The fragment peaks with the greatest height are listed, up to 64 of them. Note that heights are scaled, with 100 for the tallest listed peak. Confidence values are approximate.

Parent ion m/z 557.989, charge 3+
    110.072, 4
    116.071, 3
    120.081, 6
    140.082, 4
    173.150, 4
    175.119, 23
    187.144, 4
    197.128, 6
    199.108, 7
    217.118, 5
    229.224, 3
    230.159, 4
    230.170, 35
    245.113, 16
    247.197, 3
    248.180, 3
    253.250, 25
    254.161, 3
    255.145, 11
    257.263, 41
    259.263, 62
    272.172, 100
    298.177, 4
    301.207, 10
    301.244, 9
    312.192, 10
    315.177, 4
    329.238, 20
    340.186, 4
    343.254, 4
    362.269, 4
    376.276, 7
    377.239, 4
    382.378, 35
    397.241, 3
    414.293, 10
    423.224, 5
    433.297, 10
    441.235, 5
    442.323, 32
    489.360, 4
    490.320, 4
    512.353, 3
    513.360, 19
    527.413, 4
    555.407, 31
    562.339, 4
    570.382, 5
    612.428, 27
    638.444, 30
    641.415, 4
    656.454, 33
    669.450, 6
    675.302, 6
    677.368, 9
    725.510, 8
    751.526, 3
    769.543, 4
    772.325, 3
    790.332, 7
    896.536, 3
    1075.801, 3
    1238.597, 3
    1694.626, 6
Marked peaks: 272.172: y2, 230.170: tag ion, 656.454: b4, 442.323: b2, 555.407: b3, 638.444: b4-H2O, 175.119: y1, 329.238: b1, 255.145: y2-NH3, 301.244: a1, 790.332: y7, 675.302: y6, 527.413: a3, 769.543: b5, 254.161: y2-H2O, 751.526: b5-H2O, 772.325: y7-H2O
Peptide candidates:
- [+229.1629]-VLLTILDSSNDPR: 99%
PTMs: a TMT 6/10/11-plex tag on the N-terminus; Intensity explained: 46%; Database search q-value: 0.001; Protein: V-type proton ATPase subunit H (KIW84_042760, A0A9D5AQX7); Taxon: Pisum sativum; Precursor neutral mass: 1670.945 Da; Residues the ladder does not order: S8-D11

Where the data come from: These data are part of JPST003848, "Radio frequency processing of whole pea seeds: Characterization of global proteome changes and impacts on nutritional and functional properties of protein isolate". The biological material was derived from Lathyrus oleraceus subsp. oleraceus. Sample conditions: material: seed protein isolate. enzyme=trypsin. Run on Q Exactive.